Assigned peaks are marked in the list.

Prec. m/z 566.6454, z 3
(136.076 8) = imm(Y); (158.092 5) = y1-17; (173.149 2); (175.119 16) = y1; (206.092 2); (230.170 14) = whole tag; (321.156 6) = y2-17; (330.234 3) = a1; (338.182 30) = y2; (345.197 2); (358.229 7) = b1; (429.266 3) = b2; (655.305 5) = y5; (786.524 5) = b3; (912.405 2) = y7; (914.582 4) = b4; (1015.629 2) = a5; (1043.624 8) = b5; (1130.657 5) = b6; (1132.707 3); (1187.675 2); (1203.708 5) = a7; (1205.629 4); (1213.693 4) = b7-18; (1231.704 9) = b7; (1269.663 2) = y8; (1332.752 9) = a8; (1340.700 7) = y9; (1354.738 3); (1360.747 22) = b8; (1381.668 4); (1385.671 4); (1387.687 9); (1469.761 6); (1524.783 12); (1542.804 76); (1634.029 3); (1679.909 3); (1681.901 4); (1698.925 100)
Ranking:
* (tmt)-QAK(tmt)QESTEYR	high
Theoretical neutral mass: 1696.9150 Da | Share of listed intensity explained: 43% | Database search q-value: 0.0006 | Protein match: Vimentin (VIM, P08670) | Residues: 311-320 | Measured neutral mass: 1696.914 Da

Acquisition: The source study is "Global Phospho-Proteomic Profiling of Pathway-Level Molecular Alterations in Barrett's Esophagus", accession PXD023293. The sample was obtained from Homo sapiens. Sample conditions: material: esophageal biopsy; multiplexed: Barrett's esophagus, paired adjacent normal and non-Barrett's control biopsies. The sample was digested using trypsin. Spectra were acquired on Q Exactive HF-X. These are deconvoluted peaks, so an ion of higher charge, the precursor included, can appear at its 1+ m/z.